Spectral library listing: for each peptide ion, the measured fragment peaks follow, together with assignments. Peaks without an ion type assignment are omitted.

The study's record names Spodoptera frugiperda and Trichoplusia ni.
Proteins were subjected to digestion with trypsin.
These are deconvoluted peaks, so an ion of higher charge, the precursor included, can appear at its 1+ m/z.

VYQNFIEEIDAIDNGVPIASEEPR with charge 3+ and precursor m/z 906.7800
898.46 1000 = y8
272.17 224 = y2
688.33 169 = y6
183.15 122 = int(PI-CO)
136.08 63 = immonium Y
652.31 62 = b5
235.14 56 = a2
211.14 55 = int(PI)
617.29 51 = y5
120.08 49 = immonium F
229.12 39 = int(ID)
287.10 38 = int(DNG)
801.41 34 = y7
1054.55 34 = y10
175.12 33 = y1
282.18 32 = int(PIA)
263.14 31 = b2
1283.63 30 = y12
627.30 30 = int(PIASEE)
1023.47 29 = b8
255.15 28 = y2-NH3
391.20 28 = b3
292.13 28 = int(YQ)
401.22 27 = y3
1168.60 26 = y11
230.08 24 = int(DN)
748.37 23 = b6-NH3
881.45 23 = y8-NH3
300.16 22 = int(IDA)
375.20 21 = int(NFI)
201.12 20 = int(ID-CO)
765.40 20 = b6
553.24 19 = int(YQNF)
505.24 19 = b4
243.11 19 = int(QN)
624.31 17 = a5
172.07 16 = int(NG)
880.44 16 = y8-H2O
530.25 16 = y4
635.29 16 = b5-NH3
Confidence: 0.99

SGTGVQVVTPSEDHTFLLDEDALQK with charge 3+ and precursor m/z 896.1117
1857.88 1000 = y16
285.12 595 = b4-H2O
258.14 538 = y2-NH3
129.10 463 = y1-H2O
1958.93 447 = y17
374.20 394 = a5
384.19 376 = b5-H2O
275.17 368 = y2
228.13 364 = int(VQ)
303.13 364 = b4
459.29 324 = y4
402.20 307 = b5
1839.87 300 = y16-H2O
257.16 278 = y2-H2O
200.14 248 = int(VQ-CO)
1191.62 240 = y10
2058.00 236 = y18
931.47 230 = y8
818.39 229 = y7
300.15 224 = int(DAL)
147.11 213 = y1
611.31 205 = b7-H2O
285.16 205 = int(GVQ)
703.36 201 = y6
388.26 199 = y3
2268.11 198 = y20-NH3
1292.67 197 = y11
1044.56 181 = y9
512.25 171 = b6-H2O
1940.92 169 = y17-H2O
1429.73 161 = y12
429.16 155 = int(PSED)
2157.07 155 = y19
327.20 154 = int(VQV)
246.11 142 = b3
201.12 142 = int(VT)
157.10 133 = int(GV)
130.09 132 = y1-NH3
199.11 128 = int(TP)
183.11 125 = int(VT-H2O)
159.08 120 = int(GT)
199.14 119 = int(VV)
110.07 119 = immonium H
574.32 114 = y5
1760.83 110 = y15
629.33 106 = b7
228.10 100 = b3-H2O
242.15 94 = int(LQ)
Confidence: 0.99

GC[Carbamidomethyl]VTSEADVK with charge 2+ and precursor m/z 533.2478
218.06 1000 = b2
129.10 925 = y1-H2O
749.37 623 = y7
147.11 571 = y1
246.18 445 = y2
130.09 347 = y1-NH3
648.33 322 = y6
190.06 239 = a2
848.44 206 = y8
432.25 171 = y4
561.29 128 = y5
361.21 127 = y3
Confidence: 0.99

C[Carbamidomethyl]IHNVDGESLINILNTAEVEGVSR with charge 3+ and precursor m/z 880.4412
1061.52 1000 = y10
1174.61 874 = y11
1125.50 661 = b10
1107.49 563 = b10-H2O
994.40 502 = b9-H2O
846.43 497 = y8
175.12 474 = y1
418.24 469 = y4
228.13 466 = int(IN)
947.48 411 = y9
775.40 402 = y7
201.12 366 = int(SL)
229.12 334 = int(EV)
646.35 327 = y6
1401.73 293 = y13
547.28 280 = y5
1012.42 264 = b9
925.38 258 = b8
200.14 256 = int(IN-CO)
1352.63 251 = b12
262.15 250 = y2
110.07 247 = immonium H
1156.59 239 = y11-H2O
624.29 235 = b5
497.71 224 = b9-H2O^2
739.32 219 = b6
1238.59 217 = b11
1465.70 188 = b13
1108.47 159 = b10-NH3
183.11 147 = int(SL-H2O)
216.10 145 = int(NT)
1287.68 142 = y12
341.22 139 = int(LIN)
411.18 135 = b3
1049.55 134 = y20-NH3^2
525.22 126 = b4
506.71 118 = b9^2
173.13 106 = int(SL-CO)
498.20 105 = b9-NH3^2
Confidence: 0.99

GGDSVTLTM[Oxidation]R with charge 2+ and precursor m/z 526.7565
573.34 1000 = y5-CH4SO
637.33 465 = y5
299.10 237 = b4-H2O
672.40 213 = y6-CH4SO
115.05 205 = b2
472.29 199 = y4-CH4SO
175.12 198 = y1
230.08 175 = b3
536.28 159 = y4
317.11 144 = b4
423.20 136 = y3
158.09 101 = y1-NH3
759.44 98 = y7-CH4SO
242.08 77 = int(GDS-H2O)
736.40 67 = y6
260.09 49 = int(GDS)
823.43 41 = y7
Confidence: 0.99